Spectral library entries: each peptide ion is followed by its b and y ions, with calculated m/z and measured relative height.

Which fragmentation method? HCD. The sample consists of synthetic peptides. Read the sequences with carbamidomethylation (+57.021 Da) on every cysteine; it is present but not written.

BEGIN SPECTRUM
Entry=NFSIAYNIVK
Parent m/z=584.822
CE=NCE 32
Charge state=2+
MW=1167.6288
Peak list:
147.113 0.10 <y1>; 246.181 0.13 <y2>; 262.119 0.56 <b2>; 349.151 0.31 <b3>;
354.208 0.01 <y6^2+>; 359.265 0.08 <y3>; 410.750 0.01 <y7^2+>; 462.235 0.19 <b4>;
473.308 0.15 <y4>; 636.372 0.28 <y5>; 696.335 0.01 <b6>; 707.409 0.65 <y6>;
820.493 0.35 <y7>; 907.525 1.00 <y8>; 923.462 0.01 <b8>; 1054.593 0.02 <y9>
END SPECTRUM

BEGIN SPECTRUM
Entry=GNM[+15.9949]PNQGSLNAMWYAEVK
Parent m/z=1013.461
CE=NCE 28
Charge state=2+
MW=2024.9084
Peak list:
147.113 0.09 <y1>; 172.072 0.11 <b2>; 246.181 0.42 <y2>; 319.107 0.46 <b3>;
375.224 0.25 <y3>; 446.261 0.49 <y4>; 609.324 0.48 <y5>; 795.404 0.48 <y6>;
854.412 1.00 <y15^2+>; 927.929 0.32 <y16^2+>; 997.481 0.13 <y8>; 1111.524 0.31 <y9>;
1368.662 0.51 <y12>; 1707.816 0.10 <y15>
END SPECTRUM

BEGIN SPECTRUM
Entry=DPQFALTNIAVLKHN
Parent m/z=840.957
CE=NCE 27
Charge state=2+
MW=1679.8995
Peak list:
133.061 0.04 <y1>; 213.087 0.05 <b2>; 270.120 0.32 <y2>; 341.146 0.27 <b3>;
398.215 0.18 <y3>; 488.214 0.29 <b4>; 511.299 0.28 <y4>; 559.251 0.44 <b5>;
597.354 0.02 <y11^2+>; 610.367 0.11 <y5>; 670.888 0.09 <y12^2+>; 672.335 0.22 <b6>;
681.404 0.17 <y6>; 734.917 0.10 <y13^2+>; 773.383 0.10 <b7>; 774.930 0.21 <b14^2+>;
783.444 1.00 <y14^2+>; 794.488 0.08 <y7>; 887.426 0.05 <b8>; 908.531 0.14 <y8>;
1000.510 0.10 <b9>; 1009.579 0.39 <y9>; 1071.547 0.08 <b10>; 1122.663 0.36 <y10>;
1170.615 0.09 <b11>; 1193.700 0.40 <y11>; 1283.699 0.05 <b12>; 1340.769 0.25 <y12>;
1468.827 0.04 <y13>
END SPECTRUM

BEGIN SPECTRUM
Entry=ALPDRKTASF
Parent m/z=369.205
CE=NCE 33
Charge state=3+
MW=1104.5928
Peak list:
166.086 0.98 <y1>; 185.128 0.25 <b2>; 253.118 0.55 <y2>; 277.158 0.01 <b5^2+>;
324.155 0.02 <y3>; 355.203 0.14 <y6^2+>; 412.717 0.03 <y7^2+>; 461.243 1.00 <y8^2+>;
517.785 0.04 <y9^2+>; 553.298 0.06 <y5>; 553.309 0.06 <b5>; 709.399 0.10 <y6>;
824.426 0.24 <y7>; 921.479 0.04 <y8>
END SPECTRUM

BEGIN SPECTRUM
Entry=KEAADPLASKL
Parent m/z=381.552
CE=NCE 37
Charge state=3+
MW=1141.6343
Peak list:
132.102 0.05 <y1>; 258.145 0.15 <b2>; 260.197 0.49 <y2>; 314.705 0.02 <y6^2+>;
329.182 0.17 <b3>; 347.229 0.24 <y3>; 372.219 0.06 <y7^2+>; 400.219 0.41 <b4>;
418.266 0.44 <y4>; 443.256 0.05 <y9^2+>; 515.246 1.00 <b5>; 531.350 0.08 <y5>;
612.299 0.12 <b6>
END SPECTRUM

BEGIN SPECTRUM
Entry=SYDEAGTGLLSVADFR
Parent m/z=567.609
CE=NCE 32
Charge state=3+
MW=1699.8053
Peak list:
175.119 0.25 <y1>; 251.103 0.14 <b2>; 304.164 0.07 <y5^2+>; 322.187 1.00 <y2>;
366.130 0.11 <b3>; 437.214 0.14 <y3>; 495.172 0.03 <b4>; 508.251 0.63 <y4>;
566.209 0.02 <b5>; 607.320 0.32 <y5>; 694.352 1.00 <y6>; 807.436 0.24 <y7>
END SPECTRUM

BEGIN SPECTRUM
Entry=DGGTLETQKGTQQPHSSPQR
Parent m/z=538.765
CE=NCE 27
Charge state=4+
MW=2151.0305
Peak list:
173.056 0.30 <b2>; 175.119 0.04 <y1>; 230.077 0.11 <b3>; 331.125 0.08 <b4>;
404.707 0.08 <y7^2+>; 527.269 0.33 <y14^3+>; 570.284 0.49 <y15^3+>; 607.978 0.93 <y16^3+>;
611.800 0.20 <y11^2+>; 641.661 0.57 <y17^3+>; 660.668 1.00 <y18^3+>; 679.675 0.13 <y19^3+>
END SPECTRUM